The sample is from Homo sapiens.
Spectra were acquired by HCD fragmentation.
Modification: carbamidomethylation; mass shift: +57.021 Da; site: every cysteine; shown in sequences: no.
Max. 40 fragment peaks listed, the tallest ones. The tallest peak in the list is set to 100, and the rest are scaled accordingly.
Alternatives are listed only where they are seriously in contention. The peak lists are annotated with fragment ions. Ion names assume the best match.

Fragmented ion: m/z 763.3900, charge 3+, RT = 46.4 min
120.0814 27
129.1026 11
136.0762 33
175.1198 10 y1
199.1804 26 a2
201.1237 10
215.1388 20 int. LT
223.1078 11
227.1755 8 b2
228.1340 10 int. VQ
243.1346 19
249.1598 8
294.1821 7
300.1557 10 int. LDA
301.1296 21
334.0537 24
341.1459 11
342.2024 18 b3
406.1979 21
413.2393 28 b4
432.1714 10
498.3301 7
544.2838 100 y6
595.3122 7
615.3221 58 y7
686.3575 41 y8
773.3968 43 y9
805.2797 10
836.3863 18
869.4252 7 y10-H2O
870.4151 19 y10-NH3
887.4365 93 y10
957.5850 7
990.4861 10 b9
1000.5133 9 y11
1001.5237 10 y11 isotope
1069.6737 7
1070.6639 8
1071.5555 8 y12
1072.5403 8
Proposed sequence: LLDALTTDM(+15.99)VQAINSAAPTGGGR, almost certain, 99%
Mods: oxidation on M9
Monoisotopic mass: 2287.1478 Da
Cleavages seen: 12 of 22
Protein: SPARC-related modular calcium-binding protein 1 (SMOC1, Q9H4F8)
Measured neutral mass: 2287.148 Da
Residues the ladder does not order: L5-M9, V10-Q11, P18-G22